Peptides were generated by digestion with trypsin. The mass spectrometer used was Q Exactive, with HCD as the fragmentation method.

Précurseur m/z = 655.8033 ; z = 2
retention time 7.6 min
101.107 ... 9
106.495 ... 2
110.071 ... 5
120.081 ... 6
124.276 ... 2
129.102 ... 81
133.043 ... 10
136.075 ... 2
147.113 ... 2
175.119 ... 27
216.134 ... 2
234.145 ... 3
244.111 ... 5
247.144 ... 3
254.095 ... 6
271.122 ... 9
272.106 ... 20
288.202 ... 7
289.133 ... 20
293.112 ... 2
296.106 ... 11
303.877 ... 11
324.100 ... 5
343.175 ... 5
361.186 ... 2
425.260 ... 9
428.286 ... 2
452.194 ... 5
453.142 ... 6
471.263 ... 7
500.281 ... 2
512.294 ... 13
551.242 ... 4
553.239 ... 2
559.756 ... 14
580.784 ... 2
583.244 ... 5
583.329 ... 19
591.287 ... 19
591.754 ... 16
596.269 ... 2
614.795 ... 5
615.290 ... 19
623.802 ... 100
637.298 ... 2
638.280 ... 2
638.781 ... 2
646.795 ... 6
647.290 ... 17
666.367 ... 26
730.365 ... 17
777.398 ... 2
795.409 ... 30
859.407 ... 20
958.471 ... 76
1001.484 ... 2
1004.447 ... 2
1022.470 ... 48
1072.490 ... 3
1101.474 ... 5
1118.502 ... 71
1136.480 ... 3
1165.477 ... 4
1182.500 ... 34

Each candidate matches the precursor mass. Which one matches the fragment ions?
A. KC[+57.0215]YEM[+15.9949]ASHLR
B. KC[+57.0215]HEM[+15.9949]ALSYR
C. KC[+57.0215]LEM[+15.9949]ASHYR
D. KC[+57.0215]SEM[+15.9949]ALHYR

A fits best. Match counts for b and y ions: 13 for A, 6 for B, 6 for C and 6 for D.

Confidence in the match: 99%
Peak identities: 175.119 = y1 | 288.202 = y2 | 425.260 = y3 | 512.294 = y4 | 583.329 = y5 | 730.365 = y6 | 859.407 = y7 | 1022.470 = y8 | 1182.500 = y9 | 591.754 = y9++ | 289.133 = b2 | 452.194 = b3 | 1136.480 = b9 | 666.367 = y6-CH4SO | 795.409 = y7-CH4SO | 958.471 = y8-CH4SO | 1118.502 = y9-CH4SO | 1165.477 = y9-NH3 | 559.756 = y9-CH4SO++ | 583.244 = y9-NH3++ | 271.122 = b2-H2O | 272.106 = b2-NH3 | 1072.490 = b9-CH4SO | 101.107 = a1 | 623.802 = prec-CH4SO++ | 646.795 = prec-H2O++ | 647.290 = prec-NH3++ | 453.142 = int. C[+57.0215]YE | 110.071 = H immonium | 133.043 = C(cam) immonium | 136.075 = Y immonium